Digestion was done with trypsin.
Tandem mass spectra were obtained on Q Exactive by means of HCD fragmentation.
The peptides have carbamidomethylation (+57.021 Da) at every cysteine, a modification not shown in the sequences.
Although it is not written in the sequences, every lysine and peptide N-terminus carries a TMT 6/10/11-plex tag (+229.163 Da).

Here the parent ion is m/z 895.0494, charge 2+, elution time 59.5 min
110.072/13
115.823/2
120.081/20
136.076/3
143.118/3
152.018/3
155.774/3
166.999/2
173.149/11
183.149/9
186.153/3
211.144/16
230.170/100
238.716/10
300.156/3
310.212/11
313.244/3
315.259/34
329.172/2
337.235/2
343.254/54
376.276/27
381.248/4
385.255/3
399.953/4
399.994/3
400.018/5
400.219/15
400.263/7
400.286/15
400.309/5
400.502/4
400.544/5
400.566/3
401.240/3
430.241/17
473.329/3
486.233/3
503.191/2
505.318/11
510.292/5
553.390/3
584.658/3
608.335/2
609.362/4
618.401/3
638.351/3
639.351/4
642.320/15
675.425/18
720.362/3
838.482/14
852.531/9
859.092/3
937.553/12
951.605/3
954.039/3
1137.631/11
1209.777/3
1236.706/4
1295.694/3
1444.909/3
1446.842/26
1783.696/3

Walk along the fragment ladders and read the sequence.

Charge 2+ and m/z 895.0494 put the neutral mass of the precursor at 1788.084 Da.

With water plus a proton (19.018) as the starting point, the y ladder from the C-terminus reads:
y1 376.276: +357.258 = K(+229.16)
y2 505.318: +129.042 = E
y3 618.401: +113.083 = L/I
y4 675.425: +57.024 = G
y5 838.482: +163.057 = Y
y6 937.553: +99.071 = V
y8 1137.631: +200.078 = possibly A + E (order not shown)
y9 1236.706: +99.075 = V
y11 1446.842: +210.136 = possibly L/I + P (order not shown)
From the final y ion to the whole peptide (MH+): 342.25 = L/I with the terminal +229.16

b ladder (N-terminus first), start = proton (1.007):
b1 343.254: +342.247 = L/I with the terminal +229.16
b3 553.390: +210.136 = possibly L/I + P (order not shown)
b 852.531: +299.141 = a stretch of undetermined residues
b 951.605: +99.074 = V

Reading, N- to C-terminus: L[gap 210.136]V[gap 200.078]VYGLEK (unresolved stretches are given as masses). L stands for leucine or isoleucine, which have the same mass.

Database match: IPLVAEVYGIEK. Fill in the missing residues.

PL accounts for the 210.136 gap (calc. 210.137).
AE accounts for the 200.078 gap (calc. 200.080).
Its calculated mass is 1788.080 Da, and the precursor gives 1788.084.

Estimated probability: 0.99
Marked peaks: 136.076 = imm Y, 230.170 = intact tag, 300.156 = VAE internal, 310.212 = PLV internal, 315.259 = a1+, 343.254 = b1+, 376.276 = y1+, 381.248 = PLVA internal, 505.318 = y2+, 510.292 = PLVAE internal, 553.390 = b3+, 609.362 = PLVAEV internal, 618.401 = y3+, 675.425 = y4+, 838.482 = y5+, 852.531 = b6+, 937.553 = y6+, 951.605 = b7+, 1137.631 = y8+, 1236.706 = y9+, 1446.842 = y11+